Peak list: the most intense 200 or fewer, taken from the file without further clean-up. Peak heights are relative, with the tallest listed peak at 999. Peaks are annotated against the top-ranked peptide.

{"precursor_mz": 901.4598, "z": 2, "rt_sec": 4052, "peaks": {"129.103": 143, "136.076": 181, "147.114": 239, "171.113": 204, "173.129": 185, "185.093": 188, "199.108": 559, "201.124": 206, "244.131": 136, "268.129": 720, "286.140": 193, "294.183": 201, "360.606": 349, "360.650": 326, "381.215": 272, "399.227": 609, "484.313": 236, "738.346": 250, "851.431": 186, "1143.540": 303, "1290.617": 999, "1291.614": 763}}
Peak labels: y1 +K (147.114), y2 +F (294.183), y6 (738.346), y7 +I (851.431), y9 +EY (1143.540), y10 +F (1290.617), b2 +TP (199.108), b3 +S (286.140), b4 +L (399.227), y1-H2O (129.103), b3-H2O (268.129), b4-H2O (381.215), a2 (171.113), internal-SL-CO (173.129), internal-PS (185.093), internal-SL (201.124), imm. Y (136.076), y10+i (1291.614)
Candidate: TPSLIFEYINNTDFK
Estimated probability: 0.99
Mods: none
Chemical formula: C84H124N18O26
Backbone bonds with an ion: 9 of 14
Protein match: Casein kinase II subunit alpha (casK, Q02720)
Position in protein: 116-130
Taxon: Dictyostelium discoideum
Measured neutral mass: 1800.905 Da

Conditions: In terms of species, the sample is from Dictyostelium discoideum. The peptides come from proteins digested with trypsin. The mass spectrometer used was Q Exactive, with HCD as the fragmentation method.